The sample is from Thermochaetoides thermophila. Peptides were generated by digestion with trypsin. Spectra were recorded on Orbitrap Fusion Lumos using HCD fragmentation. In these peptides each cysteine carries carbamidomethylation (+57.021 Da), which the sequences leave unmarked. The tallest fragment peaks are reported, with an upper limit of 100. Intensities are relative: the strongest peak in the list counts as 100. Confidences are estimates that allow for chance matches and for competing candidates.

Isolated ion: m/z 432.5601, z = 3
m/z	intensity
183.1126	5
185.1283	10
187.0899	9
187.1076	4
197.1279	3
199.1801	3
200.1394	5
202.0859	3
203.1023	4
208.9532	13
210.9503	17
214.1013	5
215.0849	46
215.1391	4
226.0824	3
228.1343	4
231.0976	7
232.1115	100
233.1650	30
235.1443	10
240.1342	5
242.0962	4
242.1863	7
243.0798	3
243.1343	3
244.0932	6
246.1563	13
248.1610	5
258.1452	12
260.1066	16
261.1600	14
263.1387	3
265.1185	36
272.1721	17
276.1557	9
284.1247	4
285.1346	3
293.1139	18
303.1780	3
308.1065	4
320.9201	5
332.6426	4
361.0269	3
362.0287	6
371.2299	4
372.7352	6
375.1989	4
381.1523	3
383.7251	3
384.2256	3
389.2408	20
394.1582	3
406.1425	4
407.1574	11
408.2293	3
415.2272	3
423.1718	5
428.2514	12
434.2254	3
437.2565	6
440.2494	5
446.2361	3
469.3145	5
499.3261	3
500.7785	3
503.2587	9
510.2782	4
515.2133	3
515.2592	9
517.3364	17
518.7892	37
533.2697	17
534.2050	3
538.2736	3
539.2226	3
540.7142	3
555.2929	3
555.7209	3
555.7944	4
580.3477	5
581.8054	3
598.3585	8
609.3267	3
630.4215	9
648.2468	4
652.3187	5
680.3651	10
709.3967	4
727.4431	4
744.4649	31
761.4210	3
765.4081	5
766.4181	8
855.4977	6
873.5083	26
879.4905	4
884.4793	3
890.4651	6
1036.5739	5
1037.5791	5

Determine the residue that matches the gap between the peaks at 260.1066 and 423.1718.
The spacing comes out at 163.0652. That corresponds to tyrosine (Y), residue mass 163.0633.

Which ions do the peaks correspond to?
* 276.1557 = y2
* 389.2408 = y3
* 517.3364 = y4
* 630.4215 = y5
* 744.4649 = y6
* 372.7352 = y6²⁺
* 873.5083 = y7
* 437.2565 = y7²⁺
* 1036.5739 = y8
* 518.7892 = y8²⁺
* 260.1066 = b2
* 423.1718 = b3
* 258.1452 = y2-H2O
* 371.2299 = y3-H2O
* 499.3261 = y4-H2O
* 727.4431 = y6-NH3
* 855.4977 = y7-H2O
* 428.2514 = y7-H2O²⁺
* 510.2782 = y8-NH3²⁺
* 242.0962 = b2-H2O
* 534.2050 = b4-H2O
* 648.2468 = b5-H2O
* 232.1115 = a2
* 407.1574 = internal YEN
* 469.3145 = internal NLKL
* 1037.5791 = y8 iso1

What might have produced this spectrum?
1. CVYENLKLEK: high

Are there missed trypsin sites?
Uncut after K7; total 1.

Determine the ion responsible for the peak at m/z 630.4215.
The signal at m/z 630.4215 is annotated y5: the last 5 residues (LKLEK), charge 1+.